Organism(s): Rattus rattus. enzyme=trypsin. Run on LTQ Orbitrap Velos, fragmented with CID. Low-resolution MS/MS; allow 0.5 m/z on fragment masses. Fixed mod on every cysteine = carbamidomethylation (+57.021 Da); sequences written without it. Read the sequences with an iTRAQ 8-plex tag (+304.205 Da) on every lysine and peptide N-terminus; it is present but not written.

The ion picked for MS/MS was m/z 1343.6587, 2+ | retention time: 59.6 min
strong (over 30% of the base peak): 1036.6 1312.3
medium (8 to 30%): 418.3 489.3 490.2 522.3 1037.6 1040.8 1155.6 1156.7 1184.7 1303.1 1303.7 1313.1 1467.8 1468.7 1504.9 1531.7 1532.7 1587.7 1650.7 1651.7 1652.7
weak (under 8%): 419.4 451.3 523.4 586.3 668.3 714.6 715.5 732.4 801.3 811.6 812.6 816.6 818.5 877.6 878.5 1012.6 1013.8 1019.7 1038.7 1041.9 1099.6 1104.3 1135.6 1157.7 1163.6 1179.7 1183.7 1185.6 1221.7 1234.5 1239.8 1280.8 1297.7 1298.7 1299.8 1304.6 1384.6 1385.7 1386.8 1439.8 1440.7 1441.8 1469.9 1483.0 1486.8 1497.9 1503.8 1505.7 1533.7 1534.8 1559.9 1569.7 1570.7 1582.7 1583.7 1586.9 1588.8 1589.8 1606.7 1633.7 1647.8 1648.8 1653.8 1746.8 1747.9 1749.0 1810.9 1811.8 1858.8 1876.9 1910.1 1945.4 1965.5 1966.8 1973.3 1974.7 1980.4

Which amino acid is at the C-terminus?
It is lysine (K).

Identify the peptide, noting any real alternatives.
{"IAPQYYDM(ox)SNFPQCEAK": "confident, 99%"}

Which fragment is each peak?
418.3: b1, 419.4: b1 13C, 451.3: y1, 489.3: b2, 490.2: b2 13C, 522.3: y2, 523.4: y2 13C, 714.6: b4, 715.5: b4 13C, 811.6: y4, 877.6: b5, 878.5: b5 13C, 1012.6: a6, 1036.6: y6, 1037.6: y6 13C, 1040.8: b6, 1041.9: b6 13C, 1099.6: y15^2+, 1155.6: b7, 1156.7: b7 13C, 1183.7: y7, 1297.7: y8, 1298.7: y8 13C, 1384.6: y9, 1503.8: b10, 1531.7: y10, 1633.7: b11-17, 1650.7: b11

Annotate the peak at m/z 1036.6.
Peak m/z 1036.6 -> y6: the last 6 residues (PQCEAK), charge 1+.

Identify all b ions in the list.
b1, b2, b4, b5, b6, b7, b10 and b11.

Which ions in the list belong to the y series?
y1, y2, y4, y6, y7, y8, y9, y10 and y15.

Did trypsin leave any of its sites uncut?
No.